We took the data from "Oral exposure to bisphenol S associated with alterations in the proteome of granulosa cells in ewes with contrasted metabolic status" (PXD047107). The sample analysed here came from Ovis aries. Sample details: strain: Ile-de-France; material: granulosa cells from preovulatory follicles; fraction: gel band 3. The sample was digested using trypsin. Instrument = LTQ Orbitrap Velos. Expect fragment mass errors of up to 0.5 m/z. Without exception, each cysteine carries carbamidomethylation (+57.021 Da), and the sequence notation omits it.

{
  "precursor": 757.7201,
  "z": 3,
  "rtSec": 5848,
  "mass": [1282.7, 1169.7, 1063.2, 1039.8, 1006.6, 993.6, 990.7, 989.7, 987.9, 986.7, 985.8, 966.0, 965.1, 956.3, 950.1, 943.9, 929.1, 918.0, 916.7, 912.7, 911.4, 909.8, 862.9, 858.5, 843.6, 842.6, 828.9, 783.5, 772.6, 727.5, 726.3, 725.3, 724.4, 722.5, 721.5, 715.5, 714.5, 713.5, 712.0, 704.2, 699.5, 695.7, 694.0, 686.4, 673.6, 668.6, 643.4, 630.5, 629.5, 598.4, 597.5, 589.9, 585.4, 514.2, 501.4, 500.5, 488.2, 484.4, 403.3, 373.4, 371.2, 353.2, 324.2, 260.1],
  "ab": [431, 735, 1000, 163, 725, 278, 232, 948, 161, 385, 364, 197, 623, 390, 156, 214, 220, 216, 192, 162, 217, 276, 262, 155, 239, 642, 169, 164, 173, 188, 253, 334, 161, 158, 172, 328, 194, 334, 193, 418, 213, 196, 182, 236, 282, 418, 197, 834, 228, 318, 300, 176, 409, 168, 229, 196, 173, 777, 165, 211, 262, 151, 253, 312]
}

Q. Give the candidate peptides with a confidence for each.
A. KLEEDFDEYIM(ox)VIEQIIK [99%]

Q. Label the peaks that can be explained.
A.
b17++ 1063.2
y8 989.7
y5 630.5
b9 1169.7
b8 or b16++ 1006.6
y7 842.6
b10 1282.7
b9++ 585.4
b11++ 715.5
y2 260.1
b5-H2O 597.5
b3 371.2
y7 M+1 843.6
y8 M+1 990.7
y4 501.4
y3 373.4
b4 500.5
y13++ 828.9
b15++ 950.1

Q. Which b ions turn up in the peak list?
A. b3, b4, b9, b10, b11, b15 and b17.

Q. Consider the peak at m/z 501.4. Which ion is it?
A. m/z 501.4 represents y4, namely the last 4 residues (QIIK), charge 1+.

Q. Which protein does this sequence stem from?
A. Complement C3 (JEQ12_016412, A0A836AC75), residues 1526 to 1543; the same sequence is also encoded elsewhere (other genes: 2).